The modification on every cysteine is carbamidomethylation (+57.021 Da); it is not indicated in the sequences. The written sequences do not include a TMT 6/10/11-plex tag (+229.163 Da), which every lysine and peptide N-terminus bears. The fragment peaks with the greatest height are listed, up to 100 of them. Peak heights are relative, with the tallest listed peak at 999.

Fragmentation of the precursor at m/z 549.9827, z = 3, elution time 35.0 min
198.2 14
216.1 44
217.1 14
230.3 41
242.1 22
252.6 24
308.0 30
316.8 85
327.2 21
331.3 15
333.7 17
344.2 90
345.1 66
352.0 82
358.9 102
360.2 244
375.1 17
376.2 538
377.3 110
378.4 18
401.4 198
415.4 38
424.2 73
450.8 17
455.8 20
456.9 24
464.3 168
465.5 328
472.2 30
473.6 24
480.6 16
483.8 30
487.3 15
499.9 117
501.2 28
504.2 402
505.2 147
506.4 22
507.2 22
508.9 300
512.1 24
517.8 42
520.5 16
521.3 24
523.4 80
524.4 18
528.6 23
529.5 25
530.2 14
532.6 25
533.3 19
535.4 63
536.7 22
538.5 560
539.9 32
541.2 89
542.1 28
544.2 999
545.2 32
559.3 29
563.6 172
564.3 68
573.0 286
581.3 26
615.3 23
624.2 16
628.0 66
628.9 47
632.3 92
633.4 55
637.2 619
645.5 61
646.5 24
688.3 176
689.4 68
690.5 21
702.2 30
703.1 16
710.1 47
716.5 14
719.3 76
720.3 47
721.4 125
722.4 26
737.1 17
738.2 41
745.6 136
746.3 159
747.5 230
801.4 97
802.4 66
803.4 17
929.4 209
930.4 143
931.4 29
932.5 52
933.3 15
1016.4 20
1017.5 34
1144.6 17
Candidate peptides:
  EISELQSQQK (confident, 99%)
Modified residues: only the fixed ones
Formula: C65[13C]8H124N16[15N]2O24
Bond coverage: 8 of 9
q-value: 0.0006
Measured neutral mass: 1646.926 Da
Peak labels: 252.6 -> y2(2+); 316.8 -> y3(2+); 360.2 -> y4(2+); 376.2 -> y1; 377.3 -> y1 iso1; 401.4 -> b5(2+); 424.2 -> y5(2+); 465.5 -> b6(2+); 499.9 -> b7-H2O(2+); 504.2 -> y2; 505.2 -> y2 iso1; 508.9 -> b7(2+); 541.2 -> b3-H2O; 542.1 -> b3-H2O iso1; 544.2 -> precursor-H2O(3+); 559.3 -> b3; 573.0 -> b8(2+); 632.3 -> y3; 637.2 -> b9(2+); 645.5 -> y9(2+); 688.3 -> b4; 689.4 -> b4 iso1; 719.3 -> y4; 801.4 -> b5; 929.4 -> b6; 930.4 -> b6 iso1; 1016.4 -> b7; 1144.6 -> b8

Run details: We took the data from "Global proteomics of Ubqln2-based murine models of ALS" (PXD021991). The study covers Homo sapiens and Mus musculus. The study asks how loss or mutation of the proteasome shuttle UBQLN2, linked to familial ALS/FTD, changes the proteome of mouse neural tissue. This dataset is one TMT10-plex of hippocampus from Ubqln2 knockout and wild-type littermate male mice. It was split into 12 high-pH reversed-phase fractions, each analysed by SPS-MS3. Recorded for this sample: material: hippocampus; tmt channels: Ubqln2 knockout and wild type littermates mixed; method: TMT10-plex SPS-MS3, Orbitrap Fusion; fraction: 1. Protein cleavage by trypsin. For these spectra the fragmentation method was CID. Expect fragment mass errors of up to 0.5 m/z.